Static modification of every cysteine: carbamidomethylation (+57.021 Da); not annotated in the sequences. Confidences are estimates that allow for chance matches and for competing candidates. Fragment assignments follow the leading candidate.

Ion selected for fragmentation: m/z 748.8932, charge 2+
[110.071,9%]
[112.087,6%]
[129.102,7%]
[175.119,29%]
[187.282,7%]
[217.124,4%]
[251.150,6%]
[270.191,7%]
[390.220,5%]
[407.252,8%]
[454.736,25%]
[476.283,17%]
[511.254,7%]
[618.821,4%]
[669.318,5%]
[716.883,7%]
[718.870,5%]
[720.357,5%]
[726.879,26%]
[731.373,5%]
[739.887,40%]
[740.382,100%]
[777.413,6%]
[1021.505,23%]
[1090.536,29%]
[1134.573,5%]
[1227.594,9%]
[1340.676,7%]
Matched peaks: Imm-H at 110.071; Imm-R-NH3 at 112.087; y1+ at 175.119; LH internal at 251.150; b2+ at 270.191; b3-NH3+ at 390.220; b3+ at 407.252; y4+ at 476.283; b9++ at 511.254; precursor-H2O++ at 739.887; precursor-NH3++ at 740.382; y7+ at 777.413; b9+ at 1021.505; y10+ at 1090.536; b10+ at 1134.573; y11+ at 1227.594; y12+ at 1340.676
Top candidate: RLHPSETAELTSR
Estimated probability: 0.99
Mods: none
Monoisotopic mass: 1495.7743 Da
Mass error: -1.6 ppm
Bond coverage: 7 of 12
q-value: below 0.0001
Taxon: Frankia alni
Measured neutral mass: 1495.772 Da

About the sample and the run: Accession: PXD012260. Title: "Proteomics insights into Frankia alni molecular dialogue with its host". Organism of origin: Frankia alni ACN14a. Experimental condition: strain: ACN14a. The proteins had been digested by trypsin. The instrument was Q Exactive.